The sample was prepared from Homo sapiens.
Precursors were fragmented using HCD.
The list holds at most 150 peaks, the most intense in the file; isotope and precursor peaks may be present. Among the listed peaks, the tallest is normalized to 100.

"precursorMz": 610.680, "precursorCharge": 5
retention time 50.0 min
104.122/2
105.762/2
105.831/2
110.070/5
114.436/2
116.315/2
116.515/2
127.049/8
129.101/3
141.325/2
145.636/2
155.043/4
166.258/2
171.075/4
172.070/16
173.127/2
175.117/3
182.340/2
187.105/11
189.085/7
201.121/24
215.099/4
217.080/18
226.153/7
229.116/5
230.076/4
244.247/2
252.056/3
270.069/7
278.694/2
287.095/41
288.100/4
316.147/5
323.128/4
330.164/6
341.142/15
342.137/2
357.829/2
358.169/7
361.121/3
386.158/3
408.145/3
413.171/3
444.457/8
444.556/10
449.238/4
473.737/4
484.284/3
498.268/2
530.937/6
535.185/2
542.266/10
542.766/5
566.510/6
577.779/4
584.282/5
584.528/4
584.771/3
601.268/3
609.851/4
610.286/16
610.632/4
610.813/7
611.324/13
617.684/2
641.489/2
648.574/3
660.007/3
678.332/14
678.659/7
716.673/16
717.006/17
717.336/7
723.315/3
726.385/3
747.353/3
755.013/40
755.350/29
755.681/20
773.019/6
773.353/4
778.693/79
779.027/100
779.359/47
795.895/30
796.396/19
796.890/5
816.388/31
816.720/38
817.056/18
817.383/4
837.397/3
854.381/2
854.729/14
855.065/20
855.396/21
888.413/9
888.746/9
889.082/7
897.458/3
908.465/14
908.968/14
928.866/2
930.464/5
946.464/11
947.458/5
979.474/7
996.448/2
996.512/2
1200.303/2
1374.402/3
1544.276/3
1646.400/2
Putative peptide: GNDVTDIADDGC(+57.02)PKPPEIAHGYVEHSVR selected as M+1
Assignment confidence: good, 90%
Modifications: carbamidomethylation on C12 | Calculated mass: 3047.4043 Da | Intensity explained: 77% | Source protein: Haptoglobin (HP, P00738) | Observed mass: 3048.364 Da (M+1 peak)
Peaks accounted for:
- H immonium, 110.070
- b2-17, 155.043
- b2, 172.070
- int(VT-28), 173.127
- y1, 175.117
- int(SV), 187.105
- int(TD-28), 189.085
- int(VT), 201.121
- int(DV), 215.099
- int(TD), 217.080
- int(PK), 226.153
- int(DI), 229.116
- int(ND), 230.076
- b3-17, 270.069
- b3, 287.095
- b3 M+1, 288.100
- int(DVT), 316.147
- int(TDI), 330.164
- a4, 358.169
- b4, 386.158
- y8^2, 473.737
- y4, 498.268
- y14^3, 530.937
- y9^2, 542.266
- y9^2 M+1, 542.766
- y10^2, 577.779
- y18^3, 678.332
- y19^3, 716.673
- y19^3 M+1, 717.006
- y19^3 M+2, 717.336
- y6, 726.385
- y20^3, 755.013
- y20^3 M+1, 755.350
- y20^3 M+2, 755.681
- y21^3, 778.693
- y21^3 M+1, 779.027
- y21^3 M+2, 779.359
- y14^2, 795.895
- y14^2 M+1, 796.396
- y22^3, 816.388
- y22^3 M+1, 816.720
- y22^3 M+2, 817.056
- y23^3, 854.729
- y23^3 M+1, 855.065
- y23^3 M+2, 855.396
- y24^3, 888.413
- y24^3 M+1, 888.746
- y24^3 M+2, 889.082
- y16^2, 908.465
- y16^2 M+1, 908.968
- y8, 946.464
- y17-18^2, 979.474